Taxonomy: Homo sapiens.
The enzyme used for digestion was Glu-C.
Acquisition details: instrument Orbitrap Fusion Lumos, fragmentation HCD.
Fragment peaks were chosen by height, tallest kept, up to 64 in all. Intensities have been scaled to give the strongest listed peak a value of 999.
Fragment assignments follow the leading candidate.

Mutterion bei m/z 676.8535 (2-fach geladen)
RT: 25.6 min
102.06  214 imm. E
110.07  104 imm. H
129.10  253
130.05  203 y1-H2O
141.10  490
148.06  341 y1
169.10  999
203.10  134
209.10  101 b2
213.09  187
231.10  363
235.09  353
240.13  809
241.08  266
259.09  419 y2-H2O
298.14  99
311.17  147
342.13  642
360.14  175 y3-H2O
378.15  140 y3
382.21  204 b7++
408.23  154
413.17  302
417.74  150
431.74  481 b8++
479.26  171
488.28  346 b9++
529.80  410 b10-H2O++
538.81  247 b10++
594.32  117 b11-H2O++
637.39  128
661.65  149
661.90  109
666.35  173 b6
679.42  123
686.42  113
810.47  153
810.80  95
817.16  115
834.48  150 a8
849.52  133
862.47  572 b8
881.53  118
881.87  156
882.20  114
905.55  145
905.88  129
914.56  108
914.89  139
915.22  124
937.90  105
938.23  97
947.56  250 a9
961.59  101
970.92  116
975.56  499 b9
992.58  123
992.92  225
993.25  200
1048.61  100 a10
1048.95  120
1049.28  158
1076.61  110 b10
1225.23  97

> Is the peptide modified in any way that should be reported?
No modifications to list.

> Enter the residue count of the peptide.
12 amino acid residues.

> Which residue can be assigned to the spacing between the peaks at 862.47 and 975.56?
Observed 113.09, residue mass 113.08, matched to leucine or isoleucine (L/I).

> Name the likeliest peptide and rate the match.
HAVRMAPVITEE
Match confidence: 99%

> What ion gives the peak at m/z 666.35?
The peak at m/z 666.35 belongs to b6, i.e. the first 6 residues (HAVRMA), charge 1+.

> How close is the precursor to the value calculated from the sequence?
Using the theoretical m/z of 676.8532, one obtains an error of +0.5 ppm.